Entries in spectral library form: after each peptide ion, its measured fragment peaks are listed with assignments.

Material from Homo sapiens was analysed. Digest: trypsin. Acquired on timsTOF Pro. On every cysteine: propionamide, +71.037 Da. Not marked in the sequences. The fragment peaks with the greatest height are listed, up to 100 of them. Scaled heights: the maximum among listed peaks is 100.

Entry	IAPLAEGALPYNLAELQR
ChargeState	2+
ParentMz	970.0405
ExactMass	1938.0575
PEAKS
mass=229.151, y=2.49
mass=262.151, y=2.34
mass=282.181, y=10.91, ann=b3
mass=286.139, y=2.86
mass=342.222, y=2.64
mass=356.200, y=2.73
mass=358.262, y=2.90
mass=367.246, y=2.81
mass=367.270, y=3.87, ann=a4
mass=369.289, y=2.45
mass=377.177, y=4.94
mass=383.235, y=3.54
mass=395.269, y=4.98, ann=b4
mass=411.229, y=12.35
mass=414.192, y=2.84
mass=415.239, y=3.07
mass=416.266, y=6.74, ann=y3
mass=417.240, y=2.38
mass=438.314, y=3.09
mass=442.229, y=3.67, ann=int. AELQ
mass=448.224, y=5.00
mass=466.302, y=27.81, ann=b5
mass=468.249, y=2.84, ann=int. PLAEG
mass=469.248, y=3.97
mass=482.260, y=8.22
mass=500.258, y=2.98
mass=501.246, y=2.98
mass=506.235, y=2.81
mass=511.286, y=6.03
mass=519.258, y=4.57
mass=539.282, y=16.63, ann=int. PLAEGA
mass=541.282, y=5.45
mass=545.308, y=4.90, ann=y4
mass=546.307, y=6.42
mass=567.350, y=3.41, ann=a6
mass=591.319, y=2.68
mass=595.344, y=29.57, ann=b6
mass=599.320, y=5.18, ann=y5-17
mass=610.319, y=11.02
mass=611.341, y=2.86
mass=616.340, y=11.44, ann=y5
mass=617.338, y=12.09
mass=618.321, y=5.71
mass=624.371, y=4.27, ann=a7
mass=626.331, y=4.55
mass=652.367, y=40.19, ann=b7
mass=678.385, y=2.71
mass=691.363, y=2.62
mass=695.404, y=3.29, ann=a8
mass=705.388, y=3.35, ann=b8-18
mass=717.391, y=7.51
mass=723.406, y=43.65, ann=b8
mass=724.434, y=2.92
mass=729.353, y=2.49
mass=737.387, y=2.66, ann=y13^2+
mass=765.456, y=5.58
mass=771.310, y=3.37
mass=772.913, y=2.49, ann=y14^2+
mass=777.381, y=3.22
mass=791.459, y=4.38
mass=801.410, y=2.60
mass=808.488, y=2.94, ann=a9
mass=809.491, y=3.18
mass=818.468, y=3.87, ann=b9-18
mass=824.385, y=3.39
mass=830.404, y=3.84
mass=832.444, y=2.51
mass=836.486, y=59.38, ann=b9
mass=843.462, y=2.81, ann=y7
mass=844.443, y=2.56
mass=869.460, y=4.23, ann=y16-17^2+
mass=872.430, y=2.68
mass=874.466, y=3.09
mass=877.978, y=57.13, ann=y16^2+
mass=902.482, y=3.84
mass=913.463, y=3.82
mass=913.997, y=5.52
mass=920.435, y=3.13
mass=961.039, y=3.48, ann=prec-18^2+
mass=961.441, y=2.38
mass=962.026, y=2.73
mass=963.514, y=2.56
mass=996.450, y=2.79
mass=1006.536, y=7.64, ann=y8
mass=1072.034, y=2.66
mass=1082.486, y=5.24
mass=1103.582, y=100.00, ann=y9
mass=1103.617, y=2.98
mass=1193.604, y=3.07, ann=b12-17
mass=1194.595, y=5.47
mass=1216.668, y=28.39, ann=y10
mass=1287.707, y=4.64, ann=y11
mass=1288.700, y=9.49
mass=1320.655, y=2.90
mass=1332.603, y=4.29
mass=1344.699, y=3.71
mass=1344.736, y=15.84, ann=y12
mass=1473.761, y=7.79, ann=y13
mass=1474.781, y=10.97
mass=1544.801, y=3.56, ann=y14
END
Match probability: 99%

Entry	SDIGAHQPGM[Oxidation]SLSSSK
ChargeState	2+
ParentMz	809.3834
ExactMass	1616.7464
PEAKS
mass=209.231, y=5.09
mass=321.171, y=3.24, ann=y3
mass=331.128, y=5.95
mass=339.184, y=2.86
mass=373.172, y=5.24, ann=b4
mass=385.182, y=3.31
mass=389.147, y=3.98, ann=int. PGM[Oxidation]S
mass=394.189, y=11.27
mass=408.209, y=16.70, ann=y4
mass=444.208, y=8.63, ann=b5
mass=462.229, y=3.20
mass=482.241, y=3.72
mass=503.246, y=3.76
mass=507.259, y=3.87
mass=508.275, y=3.35
mass=549.239, y=2.68, ann=b11^2+
mass=553.267, y=8.81
mass=553.280, y=2.94
mass=554.287, y=5.09
mass=556.279, y=3.91
mass=563.260, y=5.65, ann=b6-18
mass=576.279, y=3.16
mass=581.268, y=30.82, ann=b6
mass=582.280, y=7.29
mass=587.784, y=22.77, ann=y11^2+
mass=590.314, y=3.42, ann=y6-18
mass=598.296, y=17.67
mass=608.328, y=3.64, ann=y6
mass=617.294, y=5.13
mass=620.326, y=5.32
mass=623.298, y=6.66, ann=y12^2+
mass=626.980, y=2.90
mass=627.264, y=3.53
mass=628.800, y=2.71
mass=634.794, y=3.61
mass=641.795, y=3.24
mass=648.294, y=3.79
mass=649.299, y=3.94, ann=b13^2+
mass=651.813, y=4.43, ann=y13^2+
mass=652.303, y=4.02
mass=652.317, y=6.17, ann=y13^2+ isotope
mass=652.805, y=4.13
mass=654.276, y=2.83
mass=676.353, y=18.26, ann=y14-64^2+
mass=681.329, y=3.68, ann=a7
mass=682.341, y=2.86
mass=691.322, y=3.79, ann=b7-18
mass=693.328, y=2.94
mass=695.299, y=2.71
mass=699.346, y=3.05, ann=y14-18^2+
mass=700.340, y=3.24
mass=707.392, y=5.95
mass=708.348, y=35.00, ann=y14^2+
mass=708.852, y=38.13, ann=y14^2+ isotope
mass=709.331, y=100.00, ann=b7
mass=711.323, y=2.79
mass=728.849, y=3.83
mass=738.852, y=2.86
mass=748.849, y=4.50
mass=750.338, y=3.94
mass=755.354, y=4.54, ann=y7
mass=755.377, y=4.54
mass=758.338, y=2.94
mass=762.378, y=5.17
mass=763.867, y=2.64
mass=768.375, y=3.09
mass=768.868, y=12.01
mass=769.857, y=3.72
mass=771.358, y=4.72
mass=777.357, y=5.91
mass=777.384, y=73.51, ann=prec-64^2+
mass=782.359, y=3.64
mass=791.367, y=3.01
mass=793.394, y=3.87
mass=800.378, y=10.04, ann=prec-18^2+
mass=800.876, y=38.86, ann=prec-17^2+
mass=802.358, y=3.46
mass=811.505, y=2.71
mass=836.414, y=2.94
mass=845.432, y=15.48, ann=y9-64
mass=847.424, y=4.31
mass=874.423, y=3.01
mass=896.434, y=4.24
mass=909.434, y=71.88, ann=y9
mass=955.475, y=3.16
mass=973.513, y=2.83
mass=990.497, y=2.68
mass=1010.433, y=2.71, ann=b10
mass=1012.442, y=2.68
mass=1020.451, y=3.83
mass=1020.472, y=6.88, ann=y10-17
mass=1021.459, y=4.05
mass=1037.484, y=2.79, ann=y10
mass=1037.503, y=3.68
mass=1038.492, y=10.71
mass=1110.545, y=3.50
mass=1175.564, y=3.20
mass=1270.598, y=3.61
mass=1304.593, y=2.90
mass=1491.640, y=3.12
END
Match probability: 99%